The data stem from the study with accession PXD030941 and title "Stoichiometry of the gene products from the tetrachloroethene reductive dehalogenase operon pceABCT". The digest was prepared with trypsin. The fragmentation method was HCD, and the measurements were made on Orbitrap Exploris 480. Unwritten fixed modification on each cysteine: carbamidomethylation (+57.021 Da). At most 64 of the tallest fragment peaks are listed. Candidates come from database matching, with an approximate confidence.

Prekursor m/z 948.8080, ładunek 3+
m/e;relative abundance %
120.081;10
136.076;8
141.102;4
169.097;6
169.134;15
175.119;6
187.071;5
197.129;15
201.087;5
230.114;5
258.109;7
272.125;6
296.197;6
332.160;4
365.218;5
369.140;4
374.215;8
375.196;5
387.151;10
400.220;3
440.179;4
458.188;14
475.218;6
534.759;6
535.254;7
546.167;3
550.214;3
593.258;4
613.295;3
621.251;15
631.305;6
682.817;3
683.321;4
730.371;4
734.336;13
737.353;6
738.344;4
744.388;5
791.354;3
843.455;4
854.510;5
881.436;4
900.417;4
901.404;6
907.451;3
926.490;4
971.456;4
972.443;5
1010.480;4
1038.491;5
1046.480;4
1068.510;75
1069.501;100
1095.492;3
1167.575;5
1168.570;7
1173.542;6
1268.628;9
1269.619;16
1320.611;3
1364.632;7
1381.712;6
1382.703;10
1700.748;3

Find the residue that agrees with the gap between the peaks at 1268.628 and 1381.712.
Delta = 113.084; match: leucine or isoleucine (L/I) (residue mass 113.084).

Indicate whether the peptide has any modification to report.
Negative.

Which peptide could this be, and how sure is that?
{"ADAEAYLGSSVTQAVITVPAYFTDAQR": "99%"}

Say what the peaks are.
y1 (175.119), y3 (374.215), y6 (737.353), y7 (900.417), y8 (971.456), y9 (1068.510), y9(2+) (534.759), y10 (1167.575), y11 (1268.628), y12 (1381.712), b2 (187.071), b3 (258.109), b4 (387.151), b5 (458.188), b6 (621.251), b7 (734.336), b8 (791.354), b14 (1364.632), b4-H2O (369.140), b5-H2O (440.179), b11-H2O (1046.480), a3 (230.114), a6 (593.258), internal PA-CO (141.102), internal PA (169.097), internal VP-CO (169.134), internal VP (197.129), internal AE (201.087), internal AEA (272.125), internal PAY (332.160), internal VTQA (400.220), imm(F) (120.081), imm(Y) (136.076), y10 13C (1168.570), y12 13C (1382.703)